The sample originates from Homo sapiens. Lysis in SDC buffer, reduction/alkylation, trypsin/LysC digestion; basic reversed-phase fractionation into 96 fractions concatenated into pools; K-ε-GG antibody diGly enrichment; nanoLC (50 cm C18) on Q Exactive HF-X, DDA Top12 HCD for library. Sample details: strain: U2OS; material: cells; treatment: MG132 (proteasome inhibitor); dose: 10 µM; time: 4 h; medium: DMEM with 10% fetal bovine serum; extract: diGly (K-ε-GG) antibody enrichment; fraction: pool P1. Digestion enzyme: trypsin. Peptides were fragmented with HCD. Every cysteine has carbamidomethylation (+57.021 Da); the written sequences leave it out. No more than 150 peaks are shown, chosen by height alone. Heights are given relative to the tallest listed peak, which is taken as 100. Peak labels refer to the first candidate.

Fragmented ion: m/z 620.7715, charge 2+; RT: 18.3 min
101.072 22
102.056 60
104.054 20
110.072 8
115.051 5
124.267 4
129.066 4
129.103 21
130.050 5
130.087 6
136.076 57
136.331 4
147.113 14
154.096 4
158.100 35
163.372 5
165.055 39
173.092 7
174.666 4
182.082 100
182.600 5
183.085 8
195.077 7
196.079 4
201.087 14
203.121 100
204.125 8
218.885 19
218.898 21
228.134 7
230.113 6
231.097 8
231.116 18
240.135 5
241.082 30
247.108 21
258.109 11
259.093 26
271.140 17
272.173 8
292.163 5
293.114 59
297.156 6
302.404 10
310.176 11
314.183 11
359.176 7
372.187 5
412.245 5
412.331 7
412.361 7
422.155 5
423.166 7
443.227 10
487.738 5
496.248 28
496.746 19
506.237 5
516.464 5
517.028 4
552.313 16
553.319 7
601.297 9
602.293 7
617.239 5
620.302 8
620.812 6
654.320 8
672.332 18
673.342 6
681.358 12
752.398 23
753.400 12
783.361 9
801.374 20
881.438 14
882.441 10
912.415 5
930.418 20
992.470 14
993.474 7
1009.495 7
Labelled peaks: 182.082 (y1 +Y) | 314.183 (b2 +AK(gg)) | 601.297 (b5 +GTE) | 672.332 (b6 +A) | 801.374 (b7 +E) | 930.418 (b8 +E) | 293.114 (y2-H2O) | 422.155 (y3-H2O) | 297.156 (b2-NH3) | 654.320 (b6-H2O) | 783.361 (b7-H2O) | 912.415 (b8-H2O) | 102.056 (E immonium) | 136.076 (Y immonium) | 183.085 (y1 M+1)
Candidates:
#1 AK(gg)GTEAEEEY (confidence 99%)
Modifications: a diglycine remnant of ubiquitin on K2 | Chemical formula: C51H77N13O23 | Calculated mass: 1239.5255 Da | Mass error: +2.4 ppm | Explained intensity: 32% | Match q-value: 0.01 | Neutral mass: 1239.528 Da | Order not fixed by the main ion series: A1-K2, G3-E5